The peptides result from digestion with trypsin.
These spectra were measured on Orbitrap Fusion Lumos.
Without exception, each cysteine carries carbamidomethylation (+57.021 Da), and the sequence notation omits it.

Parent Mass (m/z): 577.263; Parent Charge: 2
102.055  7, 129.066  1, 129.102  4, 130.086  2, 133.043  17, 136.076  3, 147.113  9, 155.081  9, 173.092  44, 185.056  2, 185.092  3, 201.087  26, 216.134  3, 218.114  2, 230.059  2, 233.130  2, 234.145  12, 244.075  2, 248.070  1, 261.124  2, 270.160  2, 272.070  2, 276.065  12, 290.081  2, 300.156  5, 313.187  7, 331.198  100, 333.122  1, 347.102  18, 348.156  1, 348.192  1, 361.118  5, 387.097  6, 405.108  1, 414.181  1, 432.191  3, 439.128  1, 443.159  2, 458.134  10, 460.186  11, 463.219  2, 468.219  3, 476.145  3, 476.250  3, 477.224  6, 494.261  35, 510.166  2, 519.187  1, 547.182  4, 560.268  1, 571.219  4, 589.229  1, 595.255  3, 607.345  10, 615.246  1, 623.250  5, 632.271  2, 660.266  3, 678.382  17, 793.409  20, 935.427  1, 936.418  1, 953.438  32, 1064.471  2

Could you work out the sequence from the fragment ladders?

With a charge of 2+, the precursor at m/z 577.263 amounts to 1152.511 Da as a neutral molecule.

y series read C-terminus first; origin at water plus a proton (19.018):
y1 147.113: +128.095 = K
y2 234.145: +87.032 = S
y3 331.198: +97.053 = P
y4 494.261: +163.063 = Y
y5 607.345: +113.084 = L/I
y6 678.382: +71.037 = A
y7 793.409: +115.027 = D
y8 953.438: +160.029 = C(+57.02)
Delta (MH+ - last y): 200.08 = possibly A + E (order not shown)

b ions, from the N-terminus, starting at a proton (1.007):
b2 201.087: +200.080 = possibly A + E (order not shown)
b3 361.118: +160.031 = C(+57.02)
b4 476.145: +115.027 = D
b5 547.182: +71.037 = A
b6 660.266: +113.084 = L/I

Combined: [200.080 Da]CDALYPSK. These steps give only the mass of each gap. L stands for leucine or isoleucine, which have the same mass.

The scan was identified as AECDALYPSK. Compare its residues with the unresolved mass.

AE weighs 200.080, for the gap of 200.080.
The whole peptide comes to 1152.512 Da, against 1152.511 measured.

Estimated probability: 0.99
Peak identities: {"147.11": "y1", "234.15": "y2", "331.20": "y3", "494.26": "y4", "607.35": "y5", "678.38": "y6", "793.41": "y7", "953.44": "y8", "477.22": "y8(2+)", "201.09": "b2", "361.12": "b3", "476.15": "b4", "547.18": "b5", "660.27": "b6", "129.10": "y1-18", "130.09": "y1-17", "216.13": "y2-18", "313.19": "y3-18", "476.25": "y4-18", "935.43": "y8-18", "936.42": "y8-17", "468.22": "y8-18(2+)", "1064.47": "y9-18", "458.13": "b4-18", "173.09": "a2", "333.12": "a3", "519.19": "a5", "632.27": "a6", "185.09": "internal PS", "233.13": "internal YP-28", "248.07": "internal CD-28", "261.12": "internal YP", "272.07": "internal EC-18", "276.07": "internal CD", "290.08": "internal EC", "300.16": "internal DAL", "347.10": "internal CDA", "348.16": "internal YPS", "348.19": "internal ALY", "387.10": "internal ECD-18", "405.11": "internal ECD", "460.19": "internal CDAL", "463.22": "internal DALY", "102.06": "E immonium", "133.04": "C(cam) immonium", "136.08": "Y immonium"}